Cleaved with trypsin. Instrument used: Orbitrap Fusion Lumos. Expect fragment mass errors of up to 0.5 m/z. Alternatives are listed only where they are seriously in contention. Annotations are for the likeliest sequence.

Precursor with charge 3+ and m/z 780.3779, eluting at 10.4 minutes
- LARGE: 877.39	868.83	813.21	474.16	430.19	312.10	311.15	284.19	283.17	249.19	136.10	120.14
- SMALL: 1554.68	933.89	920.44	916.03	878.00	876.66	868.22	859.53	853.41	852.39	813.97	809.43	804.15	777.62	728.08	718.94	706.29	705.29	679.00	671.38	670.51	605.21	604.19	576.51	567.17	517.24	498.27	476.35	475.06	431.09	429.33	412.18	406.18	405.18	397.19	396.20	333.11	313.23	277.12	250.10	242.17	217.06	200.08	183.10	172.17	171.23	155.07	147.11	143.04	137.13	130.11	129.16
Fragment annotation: 120.14 = imm(F); 129.16 = y1-18; 136.10 = imm(Y); 147.11 = y1; 283.17 = a2; 311.15 = b2; 333.11 = y3; 412.18 = y4-18; 430.19 = y4; 431.09 = y4+i; 474.16 = b3; 517.24 = y5; 576.51 = y11^2; 604.19 = y6; 605.21 = y6+i; 670.51 = y13^2; 705.29 = y7; 706.29 = y7+i; 718.94 = y14-18^2; 728.08 = y14^2; 777.62 = y15^2; 813.21 = y16^2; 852.39 = y8; 853.41 = y8+i; 859.53 = b15-18^2; 868.83 = b15^2; 877.39 = y17^2; 933.89 = y18^2
Likeliest peptide: YFYIQAVDTSGNKFTSSPGEK
Estimated confidence: confident
Next best: none
Mass error: +0.1 ppm
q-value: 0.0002
Measured neutral mass: 2338.112 Da
Order not fixed by the main ion series: Y1-F2, T9-S10, G11-K13, G19-E20